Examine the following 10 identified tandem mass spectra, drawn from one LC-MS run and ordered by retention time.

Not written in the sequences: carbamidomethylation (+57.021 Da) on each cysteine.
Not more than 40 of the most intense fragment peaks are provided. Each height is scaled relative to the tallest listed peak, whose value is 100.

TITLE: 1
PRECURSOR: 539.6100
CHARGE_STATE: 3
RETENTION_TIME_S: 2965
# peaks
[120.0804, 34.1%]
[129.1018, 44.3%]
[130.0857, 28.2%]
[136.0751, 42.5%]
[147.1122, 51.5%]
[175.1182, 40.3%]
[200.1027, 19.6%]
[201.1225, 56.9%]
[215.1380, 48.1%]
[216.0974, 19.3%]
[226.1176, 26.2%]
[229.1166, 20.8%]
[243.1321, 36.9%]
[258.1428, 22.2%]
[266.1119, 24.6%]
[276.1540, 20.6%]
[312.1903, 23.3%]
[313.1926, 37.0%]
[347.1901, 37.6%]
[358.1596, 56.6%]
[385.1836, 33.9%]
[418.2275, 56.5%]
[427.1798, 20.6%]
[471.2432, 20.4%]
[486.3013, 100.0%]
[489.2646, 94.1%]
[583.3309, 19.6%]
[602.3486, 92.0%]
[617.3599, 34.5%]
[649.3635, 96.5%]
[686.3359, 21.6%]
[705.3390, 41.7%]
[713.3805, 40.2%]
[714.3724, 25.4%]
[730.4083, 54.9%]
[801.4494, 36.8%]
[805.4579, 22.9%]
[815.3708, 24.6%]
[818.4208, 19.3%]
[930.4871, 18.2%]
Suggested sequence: IEDLSQEAQLAAAEK at M+1 (0.90)
Mods: none; Precursor neutral mass: 1615.808 Da (M+1 peak)
Peak identities:
| m/z | ion |
|---|---|
| 129.1018 | y1-H2O |
| 130.0857 | y1-NH3 |
| 147.1122 | y1 |
| 200.1027 | int(AQ) |
| 201.1225 | int(LS) |
| 215.1380 | a2 |
| 216.0974 | int(SQ) |
| 229.1166 | int(DL) |
| 243.1321 | b2 |
| 258.1428 | y2-H2O |
| 276.1540 | y2 |
| 347.1901 | y3 |
| 358.1596 | b3 |
| 418.2275 | y4 |
| 471.2432 | b4 |
| 489.2646 | y5 |
| 602.3486 | y6 |
| 686.3359 | b6 |
| 713.3805 | y7-NH3 |
| 730.4083 | y7 |
| 801.4494 | y8 |
| 815.3708 | b7 |
| 930.4871 | y9 |

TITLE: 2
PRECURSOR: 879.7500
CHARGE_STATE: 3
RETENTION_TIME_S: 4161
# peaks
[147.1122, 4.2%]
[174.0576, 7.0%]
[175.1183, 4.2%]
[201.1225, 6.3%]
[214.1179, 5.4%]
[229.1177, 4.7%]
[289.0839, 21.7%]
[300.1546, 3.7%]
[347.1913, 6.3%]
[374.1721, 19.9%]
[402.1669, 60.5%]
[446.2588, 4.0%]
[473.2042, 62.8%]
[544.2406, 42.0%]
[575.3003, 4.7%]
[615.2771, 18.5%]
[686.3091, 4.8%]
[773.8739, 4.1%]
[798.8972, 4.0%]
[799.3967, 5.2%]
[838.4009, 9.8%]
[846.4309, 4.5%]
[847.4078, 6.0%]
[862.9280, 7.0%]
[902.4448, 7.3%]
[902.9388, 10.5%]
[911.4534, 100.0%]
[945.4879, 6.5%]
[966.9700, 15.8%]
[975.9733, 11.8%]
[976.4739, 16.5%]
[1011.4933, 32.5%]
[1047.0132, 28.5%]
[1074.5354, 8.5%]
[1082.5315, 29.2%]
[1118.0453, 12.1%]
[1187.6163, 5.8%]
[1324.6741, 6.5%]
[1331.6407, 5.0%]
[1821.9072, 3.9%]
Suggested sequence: [Carbamyl]-MDLAAAAEPGAGSQHLEVRDEVAEK (0.99)
Mods: carbamylation on the N-terminus; Precursor neutral mass: 2636.228 Da
Peak identities:
| m/z | ion |
|---|---|
| 147.1122 | y1 |
| 201.1225 | int(DL-CO) |
| 214.1179 | int(AAA) |
| 229.1177 | int(DL) |
| 300.1546 | int(DLA) |
| 347.1913 | y3 |
| 446.2588 | y4 |
| 575.3003 | y5 |
| 798.8972 | y14 2+ |
| 799.3967 | y14 2+ iso1 |
| 846.4309 | y7 |
| 862.9280 | y16 2+ |
| 902.4448 | y17-H2O 2+ |
| 902.9388 | y17-NH3 2+ |
| 911.4534 | y17 2+ |
| 945.4879 | y8 |
| 966.9700 | y18-H2O 2+ |
| 975.9733 | y18 2+ |
| 976.4739 | y18 2+ iso1 |
| 1011.4933 | y19 2+ |
| 1047.0132 | y20 2+ |
| 1074.5354 | y9 |
| 1082.5315 | y21 2+ |
| 1118.0453 | y22 2+ |
| 1187.6163 | y10 |
| 1324.6741 | y11 |
| 1821.9072 | y17 |

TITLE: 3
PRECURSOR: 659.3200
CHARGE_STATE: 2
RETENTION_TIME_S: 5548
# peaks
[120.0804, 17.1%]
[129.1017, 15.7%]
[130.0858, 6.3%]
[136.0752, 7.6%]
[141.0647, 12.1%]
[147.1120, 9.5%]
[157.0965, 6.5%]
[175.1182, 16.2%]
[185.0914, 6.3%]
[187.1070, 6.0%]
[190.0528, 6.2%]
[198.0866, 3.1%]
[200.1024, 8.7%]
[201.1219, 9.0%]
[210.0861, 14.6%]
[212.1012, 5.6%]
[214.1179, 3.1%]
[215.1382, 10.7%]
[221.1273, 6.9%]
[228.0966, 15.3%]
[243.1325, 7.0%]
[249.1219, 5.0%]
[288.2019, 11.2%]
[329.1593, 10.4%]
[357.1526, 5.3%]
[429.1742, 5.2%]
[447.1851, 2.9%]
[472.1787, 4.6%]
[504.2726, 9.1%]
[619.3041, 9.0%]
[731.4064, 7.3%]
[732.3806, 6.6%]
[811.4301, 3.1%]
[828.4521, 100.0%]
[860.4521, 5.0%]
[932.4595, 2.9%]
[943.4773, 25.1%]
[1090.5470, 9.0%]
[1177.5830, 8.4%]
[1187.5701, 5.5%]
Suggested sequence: [Carbamyl]-PSFDPNLSELR (0.99)
Mods: carbamylation on the N-terminus; Precursor neutral mass: 1316.625 Da
Peak identities:
| m/z | ion |
|---|---|
| 120.0804 | immonium F |
| 141.0647 | b1 |
| 175.1182 | y1 |
| 200.1024 | a2 |
| 201.1219 | int(LS) |
| 210.0861 | b2-H2O |
| 212.1012 | int(PN) |
| 215.1382 | int(EL-CO) |
| 228.0966 | b2 |
| 243.1325 | int(EL) |
| 288.2019 | y2 |
| 357.1526 | b3-H2O |
| 447.1851 | int(SFDP) |
| 472.1787 | b4-H2O |
| 504.2726 | y4 |
| 731.4064 | y6 |
| 811.4301 | y7-NH3 |
| 828.4521 | y7 |
| 943.4773 | y8 |
| 1090.5470 | y9 |
| 1177.5830 | y10 |

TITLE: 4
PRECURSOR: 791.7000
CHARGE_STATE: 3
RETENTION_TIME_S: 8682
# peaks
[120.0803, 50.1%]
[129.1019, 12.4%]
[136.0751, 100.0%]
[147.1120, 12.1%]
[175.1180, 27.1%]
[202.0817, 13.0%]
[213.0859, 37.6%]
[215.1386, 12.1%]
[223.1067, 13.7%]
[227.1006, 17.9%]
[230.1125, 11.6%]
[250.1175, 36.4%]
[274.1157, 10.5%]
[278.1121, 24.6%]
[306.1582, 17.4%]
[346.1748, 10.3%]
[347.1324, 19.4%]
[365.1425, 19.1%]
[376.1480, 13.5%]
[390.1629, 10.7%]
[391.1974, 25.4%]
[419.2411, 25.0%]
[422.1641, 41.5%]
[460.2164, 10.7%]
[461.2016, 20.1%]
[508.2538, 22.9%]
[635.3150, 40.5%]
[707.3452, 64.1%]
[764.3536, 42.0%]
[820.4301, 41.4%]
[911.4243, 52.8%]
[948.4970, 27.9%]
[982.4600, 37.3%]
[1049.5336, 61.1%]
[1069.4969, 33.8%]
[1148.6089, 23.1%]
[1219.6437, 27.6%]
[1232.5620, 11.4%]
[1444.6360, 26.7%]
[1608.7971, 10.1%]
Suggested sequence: [Carbamyl]-ASYGVEDPEYAVTQLAQTTMR (0.99)
Mods: carbamylation on the N-terminus; Precursor neutral mass: 2372.078 Da
Peak identities:
| m/z | ion |
|---|---|
| 136.0751 | immonium Y |
| 175.1180 | y1 |
| 202.0817 | b2 |
| 213.0859 | int(DP) |
| 227.1006 | int(PE) |
| 230.1125 | int(TQ) |
| 306.1582 | y2 |
| 347.1324 | b3-H2O |
| 365.1425 | b3 |
| 390.1629 | int(PEY) |
| 422.1641 | b4 |
| 461.2016 | int(PEYA) |
| 508.2538 | y4 |
| 707.3452 | y6 |
| 820.4301 | y7 |
| 948.4970 | y8 |
| 1049.5336 | y9 |
| 1148.6089 | y10 |
| 1219.6437 | y11 |
| 1608.7971 | y14 |

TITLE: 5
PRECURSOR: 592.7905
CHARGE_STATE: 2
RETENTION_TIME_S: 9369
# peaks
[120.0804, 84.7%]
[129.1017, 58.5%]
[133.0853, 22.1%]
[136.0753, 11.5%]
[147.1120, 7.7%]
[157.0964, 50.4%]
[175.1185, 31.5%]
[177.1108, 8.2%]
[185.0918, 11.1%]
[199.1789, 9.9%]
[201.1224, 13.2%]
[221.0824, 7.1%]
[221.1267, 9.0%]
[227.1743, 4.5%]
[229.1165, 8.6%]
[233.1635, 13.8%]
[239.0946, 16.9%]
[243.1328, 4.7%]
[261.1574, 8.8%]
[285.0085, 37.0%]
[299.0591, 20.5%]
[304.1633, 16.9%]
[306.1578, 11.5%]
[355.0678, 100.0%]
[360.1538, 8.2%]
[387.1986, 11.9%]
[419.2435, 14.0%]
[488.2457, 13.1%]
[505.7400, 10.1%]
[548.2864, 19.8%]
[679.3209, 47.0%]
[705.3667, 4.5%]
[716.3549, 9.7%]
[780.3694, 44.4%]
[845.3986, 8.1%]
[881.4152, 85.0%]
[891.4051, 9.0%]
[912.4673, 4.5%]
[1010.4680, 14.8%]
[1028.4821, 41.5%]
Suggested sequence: [Carbamyl]-LFTTMELMR (0.99)
Mods: carbamylation on the N-terminus; Precursor neutral mass: 1183.566 Da
Peak identities:
| m/z | ion |
|---|---|
| 120.0804 | immonium F |
| 129.1017 | a1 |
| 157.0964 | b1 |
| 175.1185 | y1 |
| 243.1328 | int(EL) |
| 304.1633 | b2 |
| 306.1578 | y2 |
| 387.1986 | b3-H2O |
| 419.2435 | y3 |
| 488.2457 | b4-H2O |
| 505.7400 | y8-H2O 2+ |
| 548.2864 | y4 |
| 679.3209 | y5 |
| 780.3694 | y6 |
| 881.4152 | y7 |
| 1010.4680 | b8 |
| 1028.4821 | y8 |

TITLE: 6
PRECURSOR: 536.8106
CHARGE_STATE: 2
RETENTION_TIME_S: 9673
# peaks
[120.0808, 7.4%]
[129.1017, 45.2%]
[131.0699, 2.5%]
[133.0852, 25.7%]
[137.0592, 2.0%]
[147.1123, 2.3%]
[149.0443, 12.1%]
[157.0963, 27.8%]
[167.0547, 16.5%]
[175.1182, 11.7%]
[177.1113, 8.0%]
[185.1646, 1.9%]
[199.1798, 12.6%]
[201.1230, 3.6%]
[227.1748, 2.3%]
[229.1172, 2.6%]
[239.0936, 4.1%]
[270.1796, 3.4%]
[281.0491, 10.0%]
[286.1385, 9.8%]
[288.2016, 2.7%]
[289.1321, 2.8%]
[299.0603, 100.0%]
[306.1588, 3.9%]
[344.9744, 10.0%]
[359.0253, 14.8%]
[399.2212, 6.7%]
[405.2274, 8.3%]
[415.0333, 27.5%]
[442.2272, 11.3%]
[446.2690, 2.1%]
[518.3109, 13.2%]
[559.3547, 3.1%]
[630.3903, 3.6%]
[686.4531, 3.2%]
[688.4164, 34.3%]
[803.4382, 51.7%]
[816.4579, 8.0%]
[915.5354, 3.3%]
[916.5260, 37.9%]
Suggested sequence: [Carbamyl]-IIDGLLVMR (0.99)
Mods: carbamylation on the N-terminus; Precursor neutral mass: 1071.607 Da
Peak identities:
| m/z | ion |
|---|---|
| 129.1017 | a1 |
| 157.0963 | b1 |
| 175.1182 | y1 |
| 199.1798 | int(LL-CO) |
| 201.1230 | int(ID-CO) |
| 227.1748 | int(LL) |
| 229.1172 | int(ID) |
| 270.1796 | b2 |
| 286.1385 | int(IDG) |
| 289.1321 | y2-NH3 |
| 306.1588 | y2 |
| 399.2212 | int(IDGL) |
| 405.2274 | y3 |
| 442.2272 | b4 |
| 518.3109 | y4 |
| 688.4164 | y6 |
| 803.4382 | y7 |
| 916.5260 | y8 |

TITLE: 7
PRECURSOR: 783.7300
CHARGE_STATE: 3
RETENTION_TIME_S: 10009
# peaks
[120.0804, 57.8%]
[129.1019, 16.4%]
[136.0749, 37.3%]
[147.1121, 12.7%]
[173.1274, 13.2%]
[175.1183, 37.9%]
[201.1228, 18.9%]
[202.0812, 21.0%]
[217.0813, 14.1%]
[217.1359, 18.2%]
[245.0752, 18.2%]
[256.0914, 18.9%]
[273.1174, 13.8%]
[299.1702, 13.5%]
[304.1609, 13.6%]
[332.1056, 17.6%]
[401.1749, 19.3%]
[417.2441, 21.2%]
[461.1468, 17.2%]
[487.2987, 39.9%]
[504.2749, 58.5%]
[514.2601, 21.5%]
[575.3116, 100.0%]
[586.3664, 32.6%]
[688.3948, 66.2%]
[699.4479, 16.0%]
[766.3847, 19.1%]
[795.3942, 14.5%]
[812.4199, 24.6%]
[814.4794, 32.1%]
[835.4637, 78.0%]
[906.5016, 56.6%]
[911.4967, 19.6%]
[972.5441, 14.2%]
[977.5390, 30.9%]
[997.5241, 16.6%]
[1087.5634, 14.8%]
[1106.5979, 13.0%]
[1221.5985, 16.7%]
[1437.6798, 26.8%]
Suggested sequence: NSAQIANLVSEDEAAFLASLER at M+1 (0.90)
Mods: none; Precursor neutral mass: 2348.168 Da (M+1 peak)
Peak identities:
| m/z | ion |
|---|---|
| 120.0804 | immonium F |
| 173.1274 | int(SL-CO) |
| 175.1183 | y1 |
| 201.1228 | int(SL) |
| 202.0812 | b2 |
| 217.0813 | int(SE) |
| 245.0752 | int(ED) |
| 256.0914 | b3-NH3 |
| 273.1174 | b3 |
| 299.1702 | int(IAN) |
| 304.1609 | y2 |
| 332.1056 | int(SED) |
| 401.1749 | b4 |
| 417.2441 | y3 |
| 461.1468 | int(SEDE) |
| 504.2749 | y4 |
| 514.2601 | b5 |
| 575.3116 | y5 |
| 688.3948 | y6 |
| 795.3942 | b8-NH3 |
| 812.4199 | b8 |
| 835.4637 | y7 |
| 906.5016 | y8 |
| 911.4967 | b9 |
| 977.5390 | y9 |
| 1221.5985 | y11 |
| 1437.6798 | y13 |

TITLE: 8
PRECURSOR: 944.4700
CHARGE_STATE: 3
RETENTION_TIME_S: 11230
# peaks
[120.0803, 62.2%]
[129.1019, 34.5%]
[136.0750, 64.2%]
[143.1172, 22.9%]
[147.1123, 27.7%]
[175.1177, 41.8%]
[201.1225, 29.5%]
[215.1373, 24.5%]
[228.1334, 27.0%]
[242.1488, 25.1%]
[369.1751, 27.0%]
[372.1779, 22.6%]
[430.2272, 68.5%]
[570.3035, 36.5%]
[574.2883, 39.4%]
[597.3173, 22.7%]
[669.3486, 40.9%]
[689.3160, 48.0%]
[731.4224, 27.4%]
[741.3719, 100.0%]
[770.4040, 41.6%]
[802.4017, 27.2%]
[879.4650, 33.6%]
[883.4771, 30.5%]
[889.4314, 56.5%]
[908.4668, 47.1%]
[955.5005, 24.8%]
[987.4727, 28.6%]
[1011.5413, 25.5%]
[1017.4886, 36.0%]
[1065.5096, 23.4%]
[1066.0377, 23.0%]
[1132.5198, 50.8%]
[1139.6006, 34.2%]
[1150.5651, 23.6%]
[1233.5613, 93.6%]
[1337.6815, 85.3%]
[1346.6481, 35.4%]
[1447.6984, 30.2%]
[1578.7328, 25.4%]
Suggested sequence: KQDIGDILQQIMTITDQSLDEAQAR at M+1 (0.90)
Mods: none; Precursor neutral mass: 2830.388 Da (M+1 peak)
Peak identities:
| m/z | ion |
|---|---|
| 120.0803 | b2-H2O 2+ |
| 175.1177 | y1 |
| 201.1225 | int(SL) |
| 215.1373 | int(TI) |
| 242.1488 | int(LQ) |
| 570.3035 | b10 2+ |
| 574.2883 | y5 |
| 689.3160 | y6 |
| 770.4040 | b7 |
| 802.4017 | y7 |
| 883.4771 | b8 |
| 889.4314 | y8 |
| 1011.5413 | b9 |
| 1017.4886 | y9 |
| 1132.5198 | y10 |
| 1139.6006 | b10 |
| 1233.5613 | y11 |
| 1346.6481 | y12 |
| 1447.6984 | y13 |
| 1578.7328 | y14 |

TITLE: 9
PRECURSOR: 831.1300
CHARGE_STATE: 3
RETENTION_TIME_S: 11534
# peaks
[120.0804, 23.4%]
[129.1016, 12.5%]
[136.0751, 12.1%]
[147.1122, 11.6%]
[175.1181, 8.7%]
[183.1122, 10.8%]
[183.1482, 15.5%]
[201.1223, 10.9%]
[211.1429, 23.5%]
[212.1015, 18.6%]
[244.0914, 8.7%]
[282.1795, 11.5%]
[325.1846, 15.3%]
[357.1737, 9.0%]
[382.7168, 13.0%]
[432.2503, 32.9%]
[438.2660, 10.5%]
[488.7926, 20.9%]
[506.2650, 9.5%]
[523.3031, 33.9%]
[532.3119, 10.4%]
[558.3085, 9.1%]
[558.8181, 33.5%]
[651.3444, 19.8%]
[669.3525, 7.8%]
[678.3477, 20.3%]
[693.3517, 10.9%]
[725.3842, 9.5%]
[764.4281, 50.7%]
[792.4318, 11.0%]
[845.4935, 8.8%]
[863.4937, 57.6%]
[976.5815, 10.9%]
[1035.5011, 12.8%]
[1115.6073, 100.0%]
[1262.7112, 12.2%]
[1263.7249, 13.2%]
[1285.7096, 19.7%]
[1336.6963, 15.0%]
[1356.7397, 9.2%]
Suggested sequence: HTILADIVISAAGIPNLITADMIK at M+1 (0.90)
Mods: none; Precursor neutral mass: 2490.368 Da (M+1 peak)
Peak identities:
| m/z | ion |
|---|---|
| 129.1016 | y1-H2O |
| 147.1122 | y1 |
| 183.1122 | int(IS-H2O) |
| 183.1482 | int(IP-CO) |
| 201.1223 | int(IS) |
| 211.1429 | int(IP) |
| 212.1015 | int(PN) |
| 325.1846 | int(IPN) |
| 382.7168 | b7 2+ |
| 432.2503 | b8 2+ |
| 488.7926 | b9 2+ |
| 506.2650 | y4 |
| 523.3031 | b10-H2O 2+ |
| 532.3119 | b10 2+ |
| 558.3085 | y10 2+ |
| 558.8181 | b11-H2O 2+ |
| 651.3444 | b6 |
| 678.3477 | y6 |
| 764.4281 | b7 |
| 845.4935 | b8-H2O |
| 863.4937 | b8 |
| 976.5815 | b9 |
| 1115.6073 | y10 |
| 1262.7112 | b13 |
| 1263.7249 | b13 iso1 |
| 1285.7096 | y12 |
| 1356.7397 | y13 |

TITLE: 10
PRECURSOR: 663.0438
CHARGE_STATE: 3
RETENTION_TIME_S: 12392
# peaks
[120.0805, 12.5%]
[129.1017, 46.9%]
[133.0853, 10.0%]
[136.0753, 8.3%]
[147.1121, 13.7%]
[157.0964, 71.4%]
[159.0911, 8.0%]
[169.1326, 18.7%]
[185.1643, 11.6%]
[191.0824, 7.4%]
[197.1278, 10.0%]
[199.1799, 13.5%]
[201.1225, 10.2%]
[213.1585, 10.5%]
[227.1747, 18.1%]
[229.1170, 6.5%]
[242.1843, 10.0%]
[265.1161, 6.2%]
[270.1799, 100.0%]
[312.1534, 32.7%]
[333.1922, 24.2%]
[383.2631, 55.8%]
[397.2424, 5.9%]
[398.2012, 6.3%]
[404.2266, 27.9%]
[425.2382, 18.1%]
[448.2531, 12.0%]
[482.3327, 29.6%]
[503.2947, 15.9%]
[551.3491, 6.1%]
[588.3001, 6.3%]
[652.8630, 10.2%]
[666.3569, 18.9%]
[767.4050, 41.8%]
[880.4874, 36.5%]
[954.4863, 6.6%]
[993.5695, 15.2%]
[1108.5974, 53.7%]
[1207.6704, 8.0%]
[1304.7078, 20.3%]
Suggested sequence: [Carbamyl]-LLIVSNPVDILTYVAWK (0.90) / [Carbamyl]-LIIVSNPVDILTYVAWK (0.10)
Mass alone cannot separate the I and L versions.
Mods: carbamylation on the N-terminus; Precursor neutral mass: 1986.110 Da
Peak identities for the leading candidate:
| m/z | ion |
|---|---|
| 129.1017 | a1 |
| 136.0753 | immonium Y |
| 147.1121 | y1 |
| 157.0964 | b1 |
| 159.0911 | immonium W |
| 169.1326 | int(PV-CO) |
| 185.1643 | int(IV-CO) |
| 197.1278 | int(PV) |
| 199.1799 | int(LI-CO) |
| 201.1225 | int(DI-CO) |
| 213.1585 | int(IV) |
| 227.1747 | int(LI) |
| 229.1170 | int(DI) |
| 242.1843 | a2 |
| 265.1161 | int(TY) |
| 270.1799 | b2 |
| 312.1534 | int(PVD) |
| 333.1922 | y2 |
| 383.2631 | b3 |
| 398.2012 | int(VSNP) |
| 404.2266 | y3 |
| 425.2382 | int(PVDI) |
| 482.3327 | b4 |
| 503.2947 | y4 |
| 551.3491 | b5-H2O |
| 652.8630 | y11 2+ |
| 666.3569 | y5 |
| 767.4050 | y6 |
| 880.4874 | y7 |
| 993.5695 | y8 |
| 1108.5974 | y9 |
| 1207.6704 | y10 |
| 1304.7078 | y11 |

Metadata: The biological source of the sample is Homo sapiens. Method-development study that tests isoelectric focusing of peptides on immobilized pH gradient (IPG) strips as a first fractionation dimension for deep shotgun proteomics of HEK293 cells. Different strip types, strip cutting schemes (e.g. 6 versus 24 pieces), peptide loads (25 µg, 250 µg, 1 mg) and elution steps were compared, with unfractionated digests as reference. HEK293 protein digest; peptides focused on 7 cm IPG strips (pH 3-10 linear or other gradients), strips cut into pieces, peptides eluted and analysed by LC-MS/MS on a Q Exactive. Sample details: run type: fraction series; strain: HEK293; material: cells; dose: 1 mg peptide; fraction: 01. Digestion: trypsin. MS/MS fragmentation: HCD.